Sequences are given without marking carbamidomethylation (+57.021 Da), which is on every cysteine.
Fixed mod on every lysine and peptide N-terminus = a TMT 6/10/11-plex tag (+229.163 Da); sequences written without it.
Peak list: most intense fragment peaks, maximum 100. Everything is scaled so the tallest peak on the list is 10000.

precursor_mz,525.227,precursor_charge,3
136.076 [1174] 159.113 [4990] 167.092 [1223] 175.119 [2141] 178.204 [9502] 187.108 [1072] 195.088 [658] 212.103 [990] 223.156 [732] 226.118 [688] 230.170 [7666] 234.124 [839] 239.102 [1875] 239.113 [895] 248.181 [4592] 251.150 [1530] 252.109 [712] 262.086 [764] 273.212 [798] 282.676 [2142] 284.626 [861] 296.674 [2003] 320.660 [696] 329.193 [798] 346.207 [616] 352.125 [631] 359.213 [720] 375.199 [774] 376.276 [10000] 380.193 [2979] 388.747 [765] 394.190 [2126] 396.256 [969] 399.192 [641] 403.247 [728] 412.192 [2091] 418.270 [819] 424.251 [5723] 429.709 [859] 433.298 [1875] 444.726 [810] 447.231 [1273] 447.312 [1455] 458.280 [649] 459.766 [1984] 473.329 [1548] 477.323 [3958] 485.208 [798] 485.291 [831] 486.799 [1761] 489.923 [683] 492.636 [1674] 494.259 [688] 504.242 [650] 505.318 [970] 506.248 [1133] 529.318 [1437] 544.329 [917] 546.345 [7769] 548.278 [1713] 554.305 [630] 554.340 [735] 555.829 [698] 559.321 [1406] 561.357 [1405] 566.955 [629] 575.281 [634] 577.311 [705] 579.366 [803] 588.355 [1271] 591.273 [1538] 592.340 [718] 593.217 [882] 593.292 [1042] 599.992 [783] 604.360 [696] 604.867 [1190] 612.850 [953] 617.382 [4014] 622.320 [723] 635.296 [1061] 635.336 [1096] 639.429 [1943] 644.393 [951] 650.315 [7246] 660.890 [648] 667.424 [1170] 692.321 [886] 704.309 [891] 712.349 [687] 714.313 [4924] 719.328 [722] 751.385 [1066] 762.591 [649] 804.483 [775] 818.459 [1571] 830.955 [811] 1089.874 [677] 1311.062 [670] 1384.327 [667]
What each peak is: y1 at 175.119, cleaved tag at 230.170, b1 at 359.213, y3 at 375.199, y4 at 504.242, b2 at 506.248, y5 at 591.273, b3 at 635.296, y6 at 692.321, b4-H2O at 704.309
Best hit: EM[Oxidation]ESCTSEAER
Match confidence: 90%
Lower-ranked matches: none close
Modifications: oxidation on M2
Elemental formula: C57[13C]4H101N16[15N]O27S2
Monoisotopic mass: 1572.6599 Da
Matched intensity: 11%
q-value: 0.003
Protein match: Proline dehydrogenase 1, mitochondrial (Prodh, Q9WU79)
Location: 158-168
Measured neutral mass: 1572.659 Da

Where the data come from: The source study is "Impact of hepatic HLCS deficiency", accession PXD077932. Organism of origin: Mus musculus. Conditions of this sample: run type: fraction series; material: liver; genotype: Hlcs floxed; time: 24 h fasted; tmt mix: eGFP-injected control and iCre-injected Hlcs liver knockout; fraction: 1. Enzyme: trypsin. The fragmentation method was HCD, and the measurements were made on Orbitrap Fusion Lumos.